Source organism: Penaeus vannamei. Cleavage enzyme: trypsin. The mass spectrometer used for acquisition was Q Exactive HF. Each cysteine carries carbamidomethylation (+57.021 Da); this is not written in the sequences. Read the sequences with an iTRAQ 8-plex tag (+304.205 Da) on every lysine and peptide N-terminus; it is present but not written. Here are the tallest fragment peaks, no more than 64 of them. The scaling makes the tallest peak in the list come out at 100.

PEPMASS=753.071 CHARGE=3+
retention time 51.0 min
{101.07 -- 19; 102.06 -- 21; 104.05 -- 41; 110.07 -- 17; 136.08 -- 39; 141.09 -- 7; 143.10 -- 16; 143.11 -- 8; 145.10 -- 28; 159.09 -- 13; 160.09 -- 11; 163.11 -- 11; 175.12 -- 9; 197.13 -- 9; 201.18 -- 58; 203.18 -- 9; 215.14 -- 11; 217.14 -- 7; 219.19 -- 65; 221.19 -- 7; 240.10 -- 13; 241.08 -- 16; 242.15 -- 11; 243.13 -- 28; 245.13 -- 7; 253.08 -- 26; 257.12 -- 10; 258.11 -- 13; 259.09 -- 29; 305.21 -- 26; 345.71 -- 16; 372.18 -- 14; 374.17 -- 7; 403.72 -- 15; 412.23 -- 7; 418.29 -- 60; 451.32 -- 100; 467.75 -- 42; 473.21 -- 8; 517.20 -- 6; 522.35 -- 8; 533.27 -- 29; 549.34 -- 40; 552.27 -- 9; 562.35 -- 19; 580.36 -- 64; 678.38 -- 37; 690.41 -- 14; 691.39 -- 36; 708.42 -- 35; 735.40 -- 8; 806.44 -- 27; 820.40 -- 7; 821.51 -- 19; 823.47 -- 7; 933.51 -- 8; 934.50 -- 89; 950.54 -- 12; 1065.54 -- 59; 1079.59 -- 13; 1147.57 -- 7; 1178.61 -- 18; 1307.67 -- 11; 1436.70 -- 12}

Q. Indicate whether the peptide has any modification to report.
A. None.

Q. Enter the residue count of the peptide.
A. Its length is 13 residues.

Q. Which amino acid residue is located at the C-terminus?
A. That is lysine (K).

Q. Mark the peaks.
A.
451.32: y1
580.36: y2
708.42: y3
821.51: y4
950.54: y5
1079.59: y6
418.29: b1
549.34: b2
678.38: b3
806.44: b4
934.50: b5
1065.54: b6
1178.61: b7
1436.70: b9
562.35: y2-H2O
690.41: y3-H2O
691.39: y3-NH3
345.71: y3-H2O^2
215.14: int LE-CO
217.14: int ML-CO
240.10: int EQ-H2O
241.08: int EE-H2O
242.15: int LQ
243.13: int LE
245.13: int ML
257.12: int QQ
258.11: int EQ
259.09: int EE
372.18: int LEE
374.17: int MLE
517.20: int MEQQ
101.07: imm(Q)
102.06: imm(E)
104.05: imm(M)
305.21: whole tag

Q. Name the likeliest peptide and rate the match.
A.
  LMEQQMLEELQEK	0.99

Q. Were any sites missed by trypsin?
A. Zero.